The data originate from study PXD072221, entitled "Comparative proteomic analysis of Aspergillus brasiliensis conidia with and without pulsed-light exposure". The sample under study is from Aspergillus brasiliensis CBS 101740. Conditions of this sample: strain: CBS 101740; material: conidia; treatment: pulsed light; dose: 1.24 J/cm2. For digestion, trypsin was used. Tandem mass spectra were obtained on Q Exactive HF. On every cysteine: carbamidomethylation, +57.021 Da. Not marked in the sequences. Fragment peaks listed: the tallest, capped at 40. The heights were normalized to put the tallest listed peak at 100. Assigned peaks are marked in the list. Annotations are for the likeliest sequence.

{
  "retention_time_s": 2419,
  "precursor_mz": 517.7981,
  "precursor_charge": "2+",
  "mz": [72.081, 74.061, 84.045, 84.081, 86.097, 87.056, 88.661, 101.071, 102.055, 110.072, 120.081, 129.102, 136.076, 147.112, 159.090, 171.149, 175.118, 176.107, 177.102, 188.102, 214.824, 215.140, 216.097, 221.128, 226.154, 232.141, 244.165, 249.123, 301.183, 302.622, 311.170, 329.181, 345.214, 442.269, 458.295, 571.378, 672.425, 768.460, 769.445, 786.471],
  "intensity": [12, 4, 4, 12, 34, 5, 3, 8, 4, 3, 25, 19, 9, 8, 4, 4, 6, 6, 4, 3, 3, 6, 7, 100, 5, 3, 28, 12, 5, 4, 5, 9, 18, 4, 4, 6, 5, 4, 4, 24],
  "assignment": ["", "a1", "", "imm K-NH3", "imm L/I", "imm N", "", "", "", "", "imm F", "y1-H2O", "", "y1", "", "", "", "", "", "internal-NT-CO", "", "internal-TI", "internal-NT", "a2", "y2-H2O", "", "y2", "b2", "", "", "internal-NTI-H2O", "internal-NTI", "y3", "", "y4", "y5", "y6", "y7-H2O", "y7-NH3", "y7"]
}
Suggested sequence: TFNTIITPK (prob. 0.99)
Mods: none | Chemical formula: C48H79N11O14 | Theoretical neutral mass: 1033.5808 Da | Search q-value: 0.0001